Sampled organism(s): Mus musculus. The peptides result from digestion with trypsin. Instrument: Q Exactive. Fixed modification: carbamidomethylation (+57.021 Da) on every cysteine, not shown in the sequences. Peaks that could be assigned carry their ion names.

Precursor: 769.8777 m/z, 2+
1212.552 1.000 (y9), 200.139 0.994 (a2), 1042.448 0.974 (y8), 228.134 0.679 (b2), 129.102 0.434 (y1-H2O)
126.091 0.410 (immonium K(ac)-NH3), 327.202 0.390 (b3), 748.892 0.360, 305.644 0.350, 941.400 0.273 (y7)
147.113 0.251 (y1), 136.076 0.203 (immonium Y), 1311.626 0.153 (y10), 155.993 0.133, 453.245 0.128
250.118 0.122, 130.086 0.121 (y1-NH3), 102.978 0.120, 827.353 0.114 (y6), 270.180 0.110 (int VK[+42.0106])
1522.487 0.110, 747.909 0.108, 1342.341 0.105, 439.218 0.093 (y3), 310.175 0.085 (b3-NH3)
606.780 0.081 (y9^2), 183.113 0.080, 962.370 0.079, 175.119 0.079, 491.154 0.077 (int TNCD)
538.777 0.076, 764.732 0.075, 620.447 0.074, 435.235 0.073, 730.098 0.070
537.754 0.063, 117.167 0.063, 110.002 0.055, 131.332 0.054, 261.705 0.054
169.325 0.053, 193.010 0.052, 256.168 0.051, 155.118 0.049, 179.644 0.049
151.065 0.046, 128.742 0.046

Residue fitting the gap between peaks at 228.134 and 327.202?
Measured gap 99.068 versus residue mass 99.068: a match to valine (V).

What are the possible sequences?
1. NLVK[+42.0106]TNCDLYEK (99%)

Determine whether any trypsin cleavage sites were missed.
Missed sites: 0.

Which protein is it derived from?
Albumin (Alb, P07724), residues 410 to 421.